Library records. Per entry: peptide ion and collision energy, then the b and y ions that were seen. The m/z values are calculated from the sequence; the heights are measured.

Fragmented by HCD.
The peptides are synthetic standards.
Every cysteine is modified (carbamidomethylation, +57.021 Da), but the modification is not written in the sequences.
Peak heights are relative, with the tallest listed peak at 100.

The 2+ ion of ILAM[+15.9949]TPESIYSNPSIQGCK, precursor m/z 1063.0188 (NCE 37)
1680.79 : 2 [y15]
1579.74 : 15 [y14]
1353.65 : 9 [y12]
1266.61 : 8 [y11]
1153.53 : 25 [y10]
990.47 : 22 [y9]
903.44 : 15 [y8]
859.42 : 2 [b8]
790.37 : 20 [y14^2]
789.39 : 100 [y7]
692.34 : 8 [y6]
605.31 : 16 [y5]
546.30 : 3 [b5]
492.22 : 33 [y4]
445.25 : 7 [b4]
364.16 : 27 [y3]
307.14 : 12 [y2]
298.21 : 31 [b3]
227.18 : 34 [b2]
147.11 : 5 [y1]

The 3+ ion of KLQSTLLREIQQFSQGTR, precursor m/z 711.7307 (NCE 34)
1193.59 : 4 [y10]
1064.55 : 3 [y9]
1003.04 : 69 [y17^2]
951.46 : 7 [y8]
946.50 : 100 [y16^2]
882.47 : 54 [y15^2]
838.96 : 16 [y14^2]
823.41 : 8 [y7]
788.43 : 9 [y13^2]
731.89 : 8 [y12^2]
719.92 : 2 [b12^2]
695.35 : 8 [y6]
675.35 : 4 [y11^2]
655.89 : 3 [b11^2]
548.28 : 8 [y5]
535.32 : 3 [b9^2]
470.80 : 1 [b8^2]
461.25 : 3 [y4]
370.24 : 6 [b3]
333.19 : 4 [y3]
242.19 : 8 [b2]
175.12 : 15 [y1]

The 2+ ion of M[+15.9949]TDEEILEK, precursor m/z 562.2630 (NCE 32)
976.48 : 31 [y8]
875.44 : 100 [y7]
760.41 : 48 [y6]
735.29 : 5 [b6]
631.37 : 48 [y5]
622.20 : 12 [b5]
502.32 : 50 [y4]
493.16 : 6 [b4]
438.22 : 4 [y7^2]
389.24 : 90 [y3]
364.12 : 9 [b3]
276.16 : 61 [y2]
249.09 : 37 [b2]
147.11 : 56 [y1]